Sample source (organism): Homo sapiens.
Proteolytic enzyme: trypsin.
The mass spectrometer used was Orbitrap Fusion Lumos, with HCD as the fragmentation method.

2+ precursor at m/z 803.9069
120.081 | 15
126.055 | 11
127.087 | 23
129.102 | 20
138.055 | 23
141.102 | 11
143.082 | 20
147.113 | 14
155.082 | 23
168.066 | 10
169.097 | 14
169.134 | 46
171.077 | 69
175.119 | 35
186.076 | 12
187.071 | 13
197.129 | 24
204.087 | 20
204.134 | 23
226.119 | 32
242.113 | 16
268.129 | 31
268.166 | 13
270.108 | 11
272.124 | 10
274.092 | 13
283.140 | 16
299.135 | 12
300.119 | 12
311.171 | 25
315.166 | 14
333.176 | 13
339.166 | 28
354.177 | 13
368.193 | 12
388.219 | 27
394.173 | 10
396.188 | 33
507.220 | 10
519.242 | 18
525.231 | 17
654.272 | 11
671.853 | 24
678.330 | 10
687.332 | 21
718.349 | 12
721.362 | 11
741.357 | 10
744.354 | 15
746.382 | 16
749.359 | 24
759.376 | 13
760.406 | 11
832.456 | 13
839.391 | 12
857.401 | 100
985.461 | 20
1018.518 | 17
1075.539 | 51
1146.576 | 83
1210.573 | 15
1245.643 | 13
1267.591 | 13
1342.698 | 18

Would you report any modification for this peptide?
Negative.

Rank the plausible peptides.
YTPVAGGETQEVTVR
Reliability: near certain
Other contenders: -

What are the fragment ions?
175.119 is y1 +R | 832.456 is y7 | 1018.518 is y9 +GE | 1075.539 is y10 +G | 1146.576 is y11 +A | 1245.643 is y12 +V | 1342.698 is y13 +P | 671.853 is y13 2+

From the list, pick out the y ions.
y1, y7, y9, y10, y11, y12 and y13.